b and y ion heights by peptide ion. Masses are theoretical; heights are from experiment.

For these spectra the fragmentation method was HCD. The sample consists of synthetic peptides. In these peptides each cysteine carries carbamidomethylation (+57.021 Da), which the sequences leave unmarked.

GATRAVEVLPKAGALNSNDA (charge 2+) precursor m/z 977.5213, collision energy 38
* 129.066  2 = b2
* 205.082  2 = y2
* 319.125  2 = y3
* 386.215  10 = b4
* 406.157  2 = y4
* 457.252  5 = b5
* 520.200  2 = y5
* 556.320  6 = b6
* 597.354  4 = b12++
* 625.864  6 = b13++
* 633.284  1 = y6
* 635.344  3 = y13++
* 661.383  1 = b14++
* 685.363  55 = b7
* 749.399  1 = y15++
* 774.946  2 = b16++
* 784.431  52 = b8
* 897.515  100 = b9
* 960.474  2 = y10
* 1057.527  7 = y11
* 1122.663  16 = b11
* 1170.611  1 = y12
* 1193.700  5 = b12
* 1250.722  4 = b13
* 1321.759  3 = b14
* 1434.843  2 = b15

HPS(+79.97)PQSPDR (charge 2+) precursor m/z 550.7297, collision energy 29
* 175.119  21 = y1
* 235.119  100 = b2
* 387.199  9 = y3
* 402.117  5 = b3
* 474.231  13 = y4
* 482.200  55 = y8++
* 602.289  6 = y5
* 699.342  79 = y6
* 866.340  27 = y7
* 926.340  6 = b8
* 963.393  15 = y8

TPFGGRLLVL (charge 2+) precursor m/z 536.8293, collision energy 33
* 132.102  13 = y1
* 199.108  26 = b2
* 231.170  12 = y2
* 308.664  1 = b6++
* 346.176  7 = b3
* 365.206  5 = b7++
* 403.198  2 = b4
* 421.748  18 = b8++
* 437.779  2 = y8++
* 471.282  11 = b9++
* 486.305  66 = y9++
* 616.320  1 = b6
* 670.461  8 = y6
* 727.482  85 = y7
* 729.404  5 = b7
* 842.488  17 = b8
* 874.551  100 = y8
* 941.557  6 = b9
* 971.604  11 = y9

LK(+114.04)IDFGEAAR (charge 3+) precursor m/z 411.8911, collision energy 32
* 159.100  2 = y3++
* 175.119  35 = y1
* 246.156  29 = y2
* 292.674  2 = b4++
* 317.193  100 = y3
* 356.229  20 = b2
* 366.208  1 = b5++
* 446.236  51 = y4
* 469.313  6 = b3
* 503.257  86 = y5
* 584.340  22 = b4
* 650.326  18 = y6
* 731.409  3 = b5
* 765.353  12 = y7
* 788.430  5 = b6
* 878.437  4 = y8

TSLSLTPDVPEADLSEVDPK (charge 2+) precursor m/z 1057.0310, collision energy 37
* 147.113  9 = y1
* 189.087  27 = b2
* 244.166  100 = y2
* 302.171  33 = b3
* 359.193  9 = y3
* 389.203  19 = b4
* 458.261  8 = y4
* 502.287  5 = b5
* 587.304  7 = y5
* 600.293  3 = y11++
* 603.335  5 = b6
* 674.336  17 = y6
* 787.420  17 = y7
* 902.447  6 = y8
* 906.449  2 = y17++
* 973.484  7 = y9
* 1102.526  2 = y10
* 1199.579  35 = y11
* 1298.647  4 = y12
* 1413.674  2 = y13
* 1510.727  11 = y14
* 1611.775  2 = y15

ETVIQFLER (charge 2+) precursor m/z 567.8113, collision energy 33
* 175.119  15 = y1
* 231.098  13 = b2
* 304.162  11 = y2
* 330.166  9 = b3
* 346.690  1 = y5++
* 403.232  2 = y6++
* 417.246  16 = y3
* 443.250  2 = b4
* 564.314  58 = y4
* 692.373  100 = y5
* 805.457  79 = y6
* 904.525  36 = y7
* 1005.573  3 = y8

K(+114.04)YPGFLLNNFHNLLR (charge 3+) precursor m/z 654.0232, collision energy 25
* 175.119  1 = y1
* 406.208  20 = b2
* 514.275  1 = y8++
* 515.330  2 = y4
* 570.817  1 = y9++
* 627.359  2 = y10++
* 652.389  3 = y5
* 700.893  1 = y11++
* 729.404  2 = y12++
* 777.931  100 = y13++
* 799.457  1 = y6
* 820.435  1 = b6
* 859.462  4 = y14++
* 893.475  1 = b14++
* 913.500  1 = y7
* 1027.543  3 = y8
* 1140.627  1 = y9

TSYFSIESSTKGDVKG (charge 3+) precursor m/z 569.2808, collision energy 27
* 189.087  48 = b2
* 204.134  14 = y2
* 303.203  33 = y3
* 352.150  12 = b3
* 439.733  6 = y9++
* 475.251  6 = y5
* 499.219  2 = b4
* 504.254  13 = y10++
* 560.796  22 = y11++
* 586.251  1 = b5
* 603.346  2 = y6
* 604.312  90 = y12++
* 677.846  93 = y13++
* 702.320  1 = b13++
* 704.394  3 = y7
* 759.378  100 = y14++
* 791.426  6 = y8
* 802.894  26 = y15++
* 878.458  16 = y9
* 1007.500  19 = y10
* 1120.584  4 = y11
* 1207.616  8 = y12

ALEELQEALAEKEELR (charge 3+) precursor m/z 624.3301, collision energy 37
* 175.119  26 = y1
* 185.128  100 = b2
* 288.203  58 = y2
* 314.171  23 = b3
* 337.695  5 = y5++
* 402.217  2 = y6++
* 417.246  20 = y3
* 437.735  15 = y7++
* 443.214  9 = b4
* 494.277  12 = y8++
* 529.796  15 = y9++
* 546.288  22 = y4
* 556.298  1 = b5
* 594.317  14 = y10++
* 658.346  11 = y11++
* 674.383  32 = y5
* 684.356  1 = b6
* 714.888  12 = y12++
* 779.410  6 = y13++
* 803.426  32 = y6
* 843.931  6 = y14++
* 874.463  64 = y7
* 987.547  36 = y8
* 1058.584  42 = y9
* 1187.627  36 = y10
* 1315.685  11 = y11
* 1428.769  2 = y12